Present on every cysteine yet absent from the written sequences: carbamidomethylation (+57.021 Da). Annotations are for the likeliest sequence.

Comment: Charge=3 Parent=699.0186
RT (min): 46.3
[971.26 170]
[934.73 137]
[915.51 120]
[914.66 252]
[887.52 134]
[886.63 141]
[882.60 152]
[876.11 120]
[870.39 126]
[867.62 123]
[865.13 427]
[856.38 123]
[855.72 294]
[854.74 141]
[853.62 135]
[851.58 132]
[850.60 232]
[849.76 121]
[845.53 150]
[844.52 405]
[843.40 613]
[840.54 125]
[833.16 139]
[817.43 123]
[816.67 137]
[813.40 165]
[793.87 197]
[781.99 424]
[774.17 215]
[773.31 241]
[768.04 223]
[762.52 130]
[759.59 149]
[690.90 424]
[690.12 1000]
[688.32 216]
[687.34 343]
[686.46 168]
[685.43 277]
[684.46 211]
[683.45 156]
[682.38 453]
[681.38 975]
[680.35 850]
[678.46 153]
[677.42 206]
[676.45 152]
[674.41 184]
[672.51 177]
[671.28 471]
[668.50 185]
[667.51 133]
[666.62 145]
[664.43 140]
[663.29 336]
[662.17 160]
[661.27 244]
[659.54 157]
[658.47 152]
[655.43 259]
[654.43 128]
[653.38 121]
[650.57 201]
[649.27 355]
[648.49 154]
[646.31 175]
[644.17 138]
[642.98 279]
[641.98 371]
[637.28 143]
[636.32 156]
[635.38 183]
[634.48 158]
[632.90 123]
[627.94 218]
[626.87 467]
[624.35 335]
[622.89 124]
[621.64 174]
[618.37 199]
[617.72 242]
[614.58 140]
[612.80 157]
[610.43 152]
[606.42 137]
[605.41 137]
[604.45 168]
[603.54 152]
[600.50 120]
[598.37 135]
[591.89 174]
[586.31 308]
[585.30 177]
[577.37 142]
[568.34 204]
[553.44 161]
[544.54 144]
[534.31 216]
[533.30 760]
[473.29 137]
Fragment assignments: 533.30 -> y4; 680.35 -> y5; 843.40 -> y6; 865.13 -> y14²⁺; 914.66 -> y15²⁺; 553.44 -> b11²⁺; 626.87 -> b12²⁺; 781.99 -> b14²⁺; 534.31 -> y4 13C; 844.52 -> y6 13C
Match: GPLVNIHTGDTFYFPNFR
Confidence in the match: 99%
Chemical formula: C99H139N25O26
Calculated monoisotopic mass: 2094.0323 Da
Matched intensity: 20%
Backbone bonds with an ion: 6 of 17
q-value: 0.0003
Observed mass: 2094.034 Da
Order not fixed by the main ion series: G1-L3, N5-T11, P15-R18

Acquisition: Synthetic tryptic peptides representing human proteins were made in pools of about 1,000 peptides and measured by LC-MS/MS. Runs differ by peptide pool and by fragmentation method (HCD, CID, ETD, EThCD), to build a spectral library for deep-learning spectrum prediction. Sample details: run type: standard; material: synthetic tryptic peptide pool. These are CID spectra acquired on Orbitrap Fusion ETD. Low-resolution MS/MS; allow 0.5 m/z on fragment masses. Sample: chemically synthesised peptides.